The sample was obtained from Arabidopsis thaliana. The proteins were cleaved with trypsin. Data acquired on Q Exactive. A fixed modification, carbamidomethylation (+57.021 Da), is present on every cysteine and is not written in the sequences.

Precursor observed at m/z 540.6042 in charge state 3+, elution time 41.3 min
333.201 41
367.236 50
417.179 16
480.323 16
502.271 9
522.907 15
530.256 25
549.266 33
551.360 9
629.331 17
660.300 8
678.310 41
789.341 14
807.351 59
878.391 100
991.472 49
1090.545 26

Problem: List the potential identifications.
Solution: DFPGIVIAEESEWK
Match confidence: high

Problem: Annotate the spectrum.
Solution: int(PGIV) = 367.236 | b4 = 417.179 | b5 = 530.256 | y4 = 549.266 | b6 = 629.331 | y5-H2O = 660.300 | y5 = 678.310 | y6-H2O = 789.341 | y6 = 807.351 | y7 = 878.391 | y8 = 991.472 | y9 = 1090.545